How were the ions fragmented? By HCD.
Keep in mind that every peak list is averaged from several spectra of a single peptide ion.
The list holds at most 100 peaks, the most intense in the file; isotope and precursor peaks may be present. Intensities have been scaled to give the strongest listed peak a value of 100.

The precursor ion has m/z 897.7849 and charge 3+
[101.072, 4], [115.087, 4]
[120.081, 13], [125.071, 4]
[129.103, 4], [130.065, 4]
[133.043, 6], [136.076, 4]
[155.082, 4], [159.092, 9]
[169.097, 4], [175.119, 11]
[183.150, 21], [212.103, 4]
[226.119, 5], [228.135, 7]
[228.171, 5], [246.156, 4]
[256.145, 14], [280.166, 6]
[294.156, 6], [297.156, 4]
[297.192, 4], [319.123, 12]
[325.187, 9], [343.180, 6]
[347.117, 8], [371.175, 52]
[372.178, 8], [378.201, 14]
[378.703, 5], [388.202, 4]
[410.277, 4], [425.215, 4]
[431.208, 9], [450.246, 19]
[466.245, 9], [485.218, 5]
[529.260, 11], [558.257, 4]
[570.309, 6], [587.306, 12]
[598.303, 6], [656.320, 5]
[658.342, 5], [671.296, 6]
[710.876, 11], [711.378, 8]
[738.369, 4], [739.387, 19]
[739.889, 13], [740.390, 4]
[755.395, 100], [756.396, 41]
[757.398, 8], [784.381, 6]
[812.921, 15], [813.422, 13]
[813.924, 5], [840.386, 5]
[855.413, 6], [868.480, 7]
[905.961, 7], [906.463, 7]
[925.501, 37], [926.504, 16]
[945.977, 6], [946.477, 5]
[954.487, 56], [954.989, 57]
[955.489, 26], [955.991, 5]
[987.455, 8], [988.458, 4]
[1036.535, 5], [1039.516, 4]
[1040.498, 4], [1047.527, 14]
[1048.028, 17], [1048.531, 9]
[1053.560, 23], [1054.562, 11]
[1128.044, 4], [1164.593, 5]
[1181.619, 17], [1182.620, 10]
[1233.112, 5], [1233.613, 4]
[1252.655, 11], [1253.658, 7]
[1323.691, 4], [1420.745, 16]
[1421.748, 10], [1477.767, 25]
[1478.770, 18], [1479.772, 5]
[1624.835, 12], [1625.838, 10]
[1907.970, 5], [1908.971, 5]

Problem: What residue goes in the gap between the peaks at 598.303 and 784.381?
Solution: The gap equals 186.078 and corresponds to tryptophan (W), which has a residue mass of 186.079.

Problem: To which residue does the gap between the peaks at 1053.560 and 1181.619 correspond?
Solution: The residue matching the gap of 128.059 is glutamine (Q), residue mass 128.059.

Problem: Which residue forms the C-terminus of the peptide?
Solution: Arginine, written R.

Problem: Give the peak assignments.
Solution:
101.072,imm(Q)
120.081,imm(F)
133.043,imm(C(cam))
155.082,internal-GP
159.092,imm(W)
169.097,internal-PA
175.119,y1
226.119,internal-GPA
228.135,b3
246.156,y2
294.156,y5(2+)
297.156,internal-GPAA
297.192,a4
319.123,internal-C[Carbamidomethyl]W-28
325.187,b4
347.117,internal-C[Carbamidomethyl]W
371.175,internal-PLC[Carbamidomethyl]
372.178,internal-PLC[Carbamidomethyl] iso1
378.201,y7(2+)
378.703,y7(2+) iso1
431.208,internal-PWF
450.246,y4
570.309,a6
587.306,y5
598.303,b6
656.320,internal-PWFGPA
658.342,y6
710.876,y14(2+)
711.378,y14(2+) iso1
738.369,y7-17
739.387,y15(2+)
739.889,y15(2+) iso1
740.390,y15(2+) iso2
755.395,y7
756.396,a7
757.398,a7 iso1
784.381,b7
812.921,y16(2+)
813.422,y16(2+) iso1
813.924,y16(2+) iso2
840.386,internal-PLC[Carbamidomethyl]WPW
868.480,y8
905.961,y17(2+)
906.463,y17(2+) iso1
925.501,y9
926.504,y9 iso1
945.977,y18-17(2+)
946.477,y18-17(2+) iso1
954.487,y18(2+)
954.989,y18(2+) iso1
955.489,y18(2+) iso2
955.991,y18(2+) iso3
1036.535,y10-17
1047.527,y19(2+)
1048.028,y19(2+) iso1
1048.531,y19(2+) iso2
1053.560,y10
1054.562,y10 iso1
1164.593,y11-17
1181.619,y11
1182.620,y11 iso1
1252.655,y12
1253.658,y12 iso1
1323.691,y13
1420.745,y14
1421.748,y14 iso1
1477.767,y15
1478.770,y15 iso1
1479.772,y15 iso2
1624.835,y16
1625.838,y16 iso1
1907.970,y18
1908.971,y18 iso1

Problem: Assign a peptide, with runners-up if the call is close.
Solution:
  GGIPLC[Carbamidomethyl]WPWFGPAAQQGLPAHGFAR (prob. 0.99)

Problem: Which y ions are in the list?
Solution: y1, y2, y4, y5, y6, y7, y8, y9, y10, y11, y12, y13, y14, y15, y16, y17, y18 and y19.

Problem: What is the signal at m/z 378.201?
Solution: The peak at m/z 378.201 is the ion y7(2+), which here means the last 7 residues (PAHGFAR), charge 2+.